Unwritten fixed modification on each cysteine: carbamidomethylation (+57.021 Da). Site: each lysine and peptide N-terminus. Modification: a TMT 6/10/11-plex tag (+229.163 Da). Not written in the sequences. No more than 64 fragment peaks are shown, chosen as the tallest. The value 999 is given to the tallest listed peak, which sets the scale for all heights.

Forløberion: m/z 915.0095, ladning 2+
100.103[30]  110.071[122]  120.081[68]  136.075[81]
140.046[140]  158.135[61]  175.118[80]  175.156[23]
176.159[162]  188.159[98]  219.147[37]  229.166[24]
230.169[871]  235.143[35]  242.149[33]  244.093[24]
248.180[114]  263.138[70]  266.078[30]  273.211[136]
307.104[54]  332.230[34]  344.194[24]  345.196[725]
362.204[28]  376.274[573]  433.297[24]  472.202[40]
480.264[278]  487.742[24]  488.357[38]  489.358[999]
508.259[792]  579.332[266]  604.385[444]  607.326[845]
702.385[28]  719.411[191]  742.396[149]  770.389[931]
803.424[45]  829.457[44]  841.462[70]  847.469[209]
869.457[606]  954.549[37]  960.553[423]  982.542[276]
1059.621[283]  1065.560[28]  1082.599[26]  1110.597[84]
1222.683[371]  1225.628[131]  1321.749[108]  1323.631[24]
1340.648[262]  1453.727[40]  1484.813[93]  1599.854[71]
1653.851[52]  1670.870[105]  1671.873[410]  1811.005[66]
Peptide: DYVYVLQDDLK
P(correct): 99%
Elemental formula: C79[13C]8H135N15[15N]2O25
Mass error: +1.1 ppm
Cleavages seen: 10 of 10
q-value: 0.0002
From protein: Uncharacterized protein (NEMVEDRAFT_v1g242477, A7S2Y5)
Taxon: Nematostella vectensis
Precursor neutral mass: 1828.004 Da
Fragment ions:
136.075  Imm-Y
230.169  whole tag
235.143  internal YV-CO
242.149  internal LQ
244.093  internal QD
263.138  internal YV
345.196  b1
362.204  internal VYV
376.274  y1
472.202  internal LQDD
480.264  a2
489.358  y2
508.259  b2
579.332  a3
604.385  y3
607.326  b3
702.385  y4-NH3
719.411  y4
742.396  a4
770.389  b4
829.457  y5-H2O
841.462  a5
847.469  y5
869.457  b5
954.549  a6
960.553  y6
982.542  b6
1059.621  y7
1082.599  a7
1110.597  b7
1222.683  y8
1225.628  b8
1321.749  y9
1323.631  b9-NH3
1340.648  b9
1453.727  b10
1484.813  y10

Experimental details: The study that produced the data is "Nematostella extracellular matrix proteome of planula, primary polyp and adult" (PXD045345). The sample comes from Nematostella vectensis. Recorded for this sample: material: decellularized mesoglea (extracellular matrix). The proteins had been digested by trypsin. Analysis was carried out on Q Exactive.